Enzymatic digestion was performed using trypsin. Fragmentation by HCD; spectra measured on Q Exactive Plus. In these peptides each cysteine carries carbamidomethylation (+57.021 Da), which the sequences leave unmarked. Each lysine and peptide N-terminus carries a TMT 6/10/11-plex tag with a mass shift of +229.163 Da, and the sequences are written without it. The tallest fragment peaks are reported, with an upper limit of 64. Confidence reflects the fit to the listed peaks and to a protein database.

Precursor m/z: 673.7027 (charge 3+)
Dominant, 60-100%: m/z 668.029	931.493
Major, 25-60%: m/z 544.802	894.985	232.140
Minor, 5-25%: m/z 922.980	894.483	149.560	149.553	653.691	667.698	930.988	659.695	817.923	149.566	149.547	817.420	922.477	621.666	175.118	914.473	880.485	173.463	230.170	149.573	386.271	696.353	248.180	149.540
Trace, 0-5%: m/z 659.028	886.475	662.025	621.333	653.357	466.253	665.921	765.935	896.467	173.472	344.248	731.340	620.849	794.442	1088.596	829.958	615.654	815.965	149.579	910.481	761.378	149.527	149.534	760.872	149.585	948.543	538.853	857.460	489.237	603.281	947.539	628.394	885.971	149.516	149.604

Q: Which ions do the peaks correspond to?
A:
175.118 y1
230.170 whole tag
232.140 y2
386.271 b1
466.253 b6++
489.237 y5
544.802 y9++
603.281 y6
628.394 b3
667.698 precursor-H2O+++
668.029 precursor-NH3+++
696.353 y12++
731.340 y8
760.872 y13++
761.378 y13++ M+1
765.935 b10++
794.442 b11++
817.420 y14++
817.923 y14++ M+1
829.958 b12++
885.971 b13-NH3++
886.475 b13-NH3++ M+1
894.483 b13++
894.985 b13++ M+1
914.473 b6-NH3
922.980 b14++
931.493 b6
1088.596 y9

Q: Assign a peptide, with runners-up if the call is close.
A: RIESTDKGANGAEGR
Estimated confidence: 0.99